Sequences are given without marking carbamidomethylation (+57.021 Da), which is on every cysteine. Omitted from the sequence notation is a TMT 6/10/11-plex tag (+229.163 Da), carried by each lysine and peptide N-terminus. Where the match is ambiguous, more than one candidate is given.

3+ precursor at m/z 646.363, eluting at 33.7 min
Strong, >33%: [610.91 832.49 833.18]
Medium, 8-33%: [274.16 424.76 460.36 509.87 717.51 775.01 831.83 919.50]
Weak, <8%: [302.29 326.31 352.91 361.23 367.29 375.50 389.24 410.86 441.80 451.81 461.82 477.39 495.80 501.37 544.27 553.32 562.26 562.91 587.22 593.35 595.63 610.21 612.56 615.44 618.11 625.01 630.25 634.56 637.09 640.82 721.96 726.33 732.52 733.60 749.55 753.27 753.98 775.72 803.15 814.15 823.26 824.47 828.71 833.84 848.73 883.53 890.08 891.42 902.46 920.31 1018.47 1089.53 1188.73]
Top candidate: RLLHVAVSDVNDDVR - near certain, 99%
PTMs: only the fixed ones
Formula: C80[13C]4H142N25[15N]O26
Calculated monoisotopic mass: 1936.0693 Da
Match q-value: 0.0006
Precursor neutral mass: 1936.067 Da
Residues the ladder does not order: R1-H4, V7-S8, V10-D12, V14-R15
Ion assignments:
m/z 832.49: b13++ or y7
m/z 610.91: b9++
m/z 274.16: y2
m/z 460.36: y8++ or b6++
m/z 775.01: b12++
m/z 509.87: y9++ or b7++
m/z 424.76: b5++
m/z 919.50: b6 or y8
m/z 717.51: b11++ or y6
m/z 1089.53: y10
m/z 553.32: b8++
m/z 1018.47: y9
m/z 749.55: b4
m/z 732.52: b4-NH3
m/z 848.73: b5

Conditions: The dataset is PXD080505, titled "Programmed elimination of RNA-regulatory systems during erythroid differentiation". The study's record names Homo sapiens and Mus musculus. The study asks how the CTLH (GID) ubiquitin ligase complex, directed by YPEL5, eliminates RNA-regulatory proteins during late erythropoiesis. These runs are the 12 basic reversed-phase fractions of one TMT-multiplexed proteomics experiment on sorted blood reticulocytes, apparently comparing mice deficient in UBE2H or MAEA (CTLH pathway components) with controls. Recorded for this sample: material: sorted blood reticulocytes; method: TMT multiplexed, SPS-MS3 with FAIMS; fraction: BPRP fraction 08. Digestion: trypsin. For these spectra the fragmentation method was CID. Fragments were measured at unit resolution, so match them within 0.5 m/z.